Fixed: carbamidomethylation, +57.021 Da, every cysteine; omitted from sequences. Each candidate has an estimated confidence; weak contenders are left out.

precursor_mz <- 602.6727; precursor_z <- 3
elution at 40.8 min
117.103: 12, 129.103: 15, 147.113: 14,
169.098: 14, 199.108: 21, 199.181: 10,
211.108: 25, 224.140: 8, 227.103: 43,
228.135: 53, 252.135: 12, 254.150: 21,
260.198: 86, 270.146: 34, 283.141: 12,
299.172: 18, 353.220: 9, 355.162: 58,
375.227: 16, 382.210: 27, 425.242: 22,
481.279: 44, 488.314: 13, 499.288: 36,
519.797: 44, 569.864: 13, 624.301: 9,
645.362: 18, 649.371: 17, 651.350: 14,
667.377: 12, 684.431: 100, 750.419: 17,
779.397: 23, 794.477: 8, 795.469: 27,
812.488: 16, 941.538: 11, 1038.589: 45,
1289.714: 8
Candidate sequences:
1. VQATVPATPEQPVLDLK (secure, 99%)
Chemical formula: C81H136N20O26
Monoisotopic mass: 1804.9935 Da
Cleavages seen: 12 of 16
Precursor neutral mass: 1804.996 Da
Peaks accounted for: 684.431 [y6], 260.198 [y2], 355.162 [internal PEQ], 228.135 [b2], 1038.589 [y9], 481.279 [b5-H2O], 519.797 [y9++], 227.103 [internal PE], 499.288 [b5], 270.146 [internal PAT], 382.210 [b4-H2O], 795.469 [y7-NH3], 211.108 [b2-NH3], 425.242 [internal PVLD], 199.108 [internal TP], 645.362 [y12-H2O++], 299.172 [b3], 750.419 [b8-H2O], 649.371 [b7-H2O], 812.488 [y7], 375.227 [y3], 129.103 [y1-H2O], 169.098 [internal PA], 147.113 [y1], 488.314 [y4], 252.135 [internal PAT-H2O], 667.377 [b7], 941.538 [y8], 624.301 [internal PATPEQ], 794.477 [y7-H2O], 1289.714 [y12-H2O]

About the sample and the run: Origin (species): Homo sapiens. The method of fragmentation was HCD.